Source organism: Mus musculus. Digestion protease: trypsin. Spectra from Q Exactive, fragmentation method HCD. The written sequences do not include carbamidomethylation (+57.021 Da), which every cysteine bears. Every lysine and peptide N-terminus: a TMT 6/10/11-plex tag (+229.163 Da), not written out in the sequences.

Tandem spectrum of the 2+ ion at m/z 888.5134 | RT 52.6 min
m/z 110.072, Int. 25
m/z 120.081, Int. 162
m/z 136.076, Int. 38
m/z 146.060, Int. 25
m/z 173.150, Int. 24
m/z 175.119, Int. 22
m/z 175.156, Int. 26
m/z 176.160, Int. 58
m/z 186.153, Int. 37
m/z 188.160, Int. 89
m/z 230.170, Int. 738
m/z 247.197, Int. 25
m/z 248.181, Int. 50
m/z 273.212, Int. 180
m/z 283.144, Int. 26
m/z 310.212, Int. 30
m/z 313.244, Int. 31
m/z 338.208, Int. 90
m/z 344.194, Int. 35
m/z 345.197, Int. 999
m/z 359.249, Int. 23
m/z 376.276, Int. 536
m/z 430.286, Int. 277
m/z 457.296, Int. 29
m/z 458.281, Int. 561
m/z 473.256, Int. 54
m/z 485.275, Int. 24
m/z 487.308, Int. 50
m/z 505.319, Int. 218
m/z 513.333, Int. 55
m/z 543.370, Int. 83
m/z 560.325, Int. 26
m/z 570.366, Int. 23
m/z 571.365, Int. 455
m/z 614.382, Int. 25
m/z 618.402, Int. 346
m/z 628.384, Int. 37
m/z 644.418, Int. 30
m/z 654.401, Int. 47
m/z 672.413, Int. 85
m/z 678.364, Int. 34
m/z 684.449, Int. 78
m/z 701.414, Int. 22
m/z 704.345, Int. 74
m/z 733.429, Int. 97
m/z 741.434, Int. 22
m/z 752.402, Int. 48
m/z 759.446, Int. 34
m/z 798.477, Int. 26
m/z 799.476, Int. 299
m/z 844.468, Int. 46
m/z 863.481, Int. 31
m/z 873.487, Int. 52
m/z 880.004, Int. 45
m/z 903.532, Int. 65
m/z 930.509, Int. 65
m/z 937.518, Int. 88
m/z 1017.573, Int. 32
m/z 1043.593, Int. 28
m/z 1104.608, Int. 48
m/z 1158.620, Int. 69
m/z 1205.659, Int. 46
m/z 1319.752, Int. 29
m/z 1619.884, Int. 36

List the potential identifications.
DILTSNGIDIEK, 0.99

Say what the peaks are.
376.276: y1 +K
505.319: y2 +E
618.402: y3 +I
733.429: y4 +D
903.532: y6 +GI
1017.573: y7 +N
1104.608: y8 +S
1205.659: y9 +T
345.197: b1 +D
458.281: b2 +I
571.365: b3 +L
672.413: b4 +T
759.446: b5 +S
873.487: b6 +N
930.509: b7 +G
1043.593: b8 +I
1158.620: b9 +D
359.249: y1-NH3
487.308: y2-H2O
654.401: b4-H2O
741.434: b5-H2O
430.286: a2
543.370: a3
644.418: a4
880.004: precursor-NH3++
230.170: cleaved tag